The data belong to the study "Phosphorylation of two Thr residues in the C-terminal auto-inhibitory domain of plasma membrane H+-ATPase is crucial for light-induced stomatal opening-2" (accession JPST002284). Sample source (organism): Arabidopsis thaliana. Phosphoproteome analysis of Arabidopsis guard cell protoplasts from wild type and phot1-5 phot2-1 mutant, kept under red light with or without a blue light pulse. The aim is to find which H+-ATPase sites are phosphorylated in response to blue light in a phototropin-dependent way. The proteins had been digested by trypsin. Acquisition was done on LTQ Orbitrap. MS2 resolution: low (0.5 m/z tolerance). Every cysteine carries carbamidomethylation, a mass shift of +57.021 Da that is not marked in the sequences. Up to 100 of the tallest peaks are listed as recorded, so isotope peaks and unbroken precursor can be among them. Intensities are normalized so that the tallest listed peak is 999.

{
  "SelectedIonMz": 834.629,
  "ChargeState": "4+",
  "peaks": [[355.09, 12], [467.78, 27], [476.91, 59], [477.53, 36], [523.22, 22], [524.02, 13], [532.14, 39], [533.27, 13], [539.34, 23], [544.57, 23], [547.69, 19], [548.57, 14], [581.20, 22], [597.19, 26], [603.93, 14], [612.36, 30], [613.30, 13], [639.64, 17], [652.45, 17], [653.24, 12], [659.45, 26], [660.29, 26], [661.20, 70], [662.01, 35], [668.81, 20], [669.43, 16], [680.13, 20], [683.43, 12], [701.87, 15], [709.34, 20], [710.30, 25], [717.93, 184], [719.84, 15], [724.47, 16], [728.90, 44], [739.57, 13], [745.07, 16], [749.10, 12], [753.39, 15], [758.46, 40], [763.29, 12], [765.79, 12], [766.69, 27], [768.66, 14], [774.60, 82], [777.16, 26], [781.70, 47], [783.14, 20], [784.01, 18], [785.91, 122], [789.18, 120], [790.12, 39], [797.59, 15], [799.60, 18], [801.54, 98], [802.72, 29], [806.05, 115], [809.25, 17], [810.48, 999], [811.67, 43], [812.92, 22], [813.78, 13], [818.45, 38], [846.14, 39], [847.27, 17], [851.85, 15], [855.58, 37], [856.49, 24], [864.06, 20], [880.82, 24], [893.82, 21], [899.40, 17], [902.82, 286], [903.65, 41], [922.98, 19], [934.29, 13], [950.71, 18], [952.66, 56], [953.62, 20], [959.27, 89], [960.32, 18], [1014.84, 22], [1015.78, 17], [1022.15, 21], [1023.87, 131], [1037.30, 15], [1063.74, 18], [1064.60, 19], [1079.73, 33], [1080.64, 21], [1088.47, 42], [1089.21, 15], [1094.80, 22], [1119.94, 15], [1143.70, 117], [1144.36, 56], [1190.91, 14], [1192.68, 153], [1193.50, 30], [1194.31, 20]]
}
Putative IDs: {"DAS(+79.97)RAS(+79.97)LGNEEELINPFHDQPPVDTAKPK": 0.99}
PTMs: phosphorylation on S3 and phosphorylation on S6
Formula: C137H217N39O54P2
Theoretical neutral mass: 3334.4908 Da
Share of listed intensity explained: 54%
Bond coverage: 9 of 28
Precursor neutral mass: 3334.487 Da
Annotation:
m/z 810.48: p-H3PO4^4
m/z 902.82: y16^2
m/z 717.93: b13-H3PO4^2
m/z 1192.68: b20^2
m/z 1023.87: y18^2
m/z 789.18: y14^2
m/z 1143.70: b20-H3PO4^2 or y20-H2O^2
m/z 959.27: y17^2
m/z 774.60: b14-H3PO4^2
m/z 661.20: b12-H3PO4^2
m/z 952.66: y9
m/z 758.46: y7
m/z 846.14: y15^2
m/z 855.58: y8
m/z 659.45: y6
m/z 856.49: y8 isotope
m/z 1022.15: b18-H3PO4^2